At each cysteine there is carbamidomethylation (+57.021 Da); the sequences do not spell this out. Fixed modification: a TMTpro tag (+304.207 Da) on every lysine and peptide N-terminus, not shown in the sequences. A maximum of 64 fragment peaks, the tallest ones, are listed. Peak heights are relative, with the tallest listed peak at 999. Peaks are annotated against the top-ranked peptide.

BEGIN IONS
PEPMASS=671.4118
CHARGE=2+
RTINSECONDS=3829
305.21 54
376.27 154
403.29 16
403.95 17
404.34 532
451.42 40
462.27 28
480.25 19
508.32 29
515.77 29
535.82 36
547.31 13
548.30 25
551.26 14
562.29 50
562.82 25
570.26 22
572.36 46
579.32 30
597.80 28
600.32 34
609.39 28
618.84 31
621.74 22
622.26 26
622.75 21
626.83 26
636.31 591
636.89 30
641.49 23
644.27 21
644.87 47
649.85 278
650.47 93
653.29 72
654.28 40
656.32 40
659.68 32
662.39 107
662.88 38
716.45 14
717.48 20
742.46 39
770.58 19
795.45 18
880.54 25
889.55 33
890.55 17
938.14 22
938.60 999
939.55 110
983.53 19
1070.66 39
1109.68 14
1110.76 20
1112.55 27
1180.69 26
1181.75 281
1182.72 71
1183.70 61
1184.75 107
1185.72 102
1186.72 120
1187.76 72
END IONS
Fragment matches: 376.27: a1, 404.34: b1, 600.32: b3, 662.39: parent-H2O 2+, 742.46: y7, 770.58: b5, 938.60: y9, 939.55: y9 13C, 1070.66: b8
Best candidate: VPVAVNVSPR [confident]
Mods: only the fixed ones
Elemental formula: C54[13C]7H105N15[15N]2O16
Calculated monoisotopic mass: 1340.8101 Da
Precursor error: -0.8 ppm
Observed mass: 1340.809 Da

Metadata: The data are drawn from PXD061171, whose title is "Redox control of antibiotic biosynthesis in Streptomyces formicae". Sample from Streptomyces formicae. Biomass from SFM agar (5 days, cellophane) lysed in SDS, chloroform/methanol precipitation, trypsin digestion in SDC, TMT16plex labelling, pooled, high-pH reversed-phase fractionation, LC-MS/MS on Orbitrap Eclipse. Conditions of this sample: material: whole-cell biomass; medium: SFM agar; time: 5 days growth. enzyme=trypsin. Tandem mass spectra were obtained on Orbitrap Eclipse by means of CID fragmentation. Fragments were measured at unit resolution, so match them within 0.5 m/z.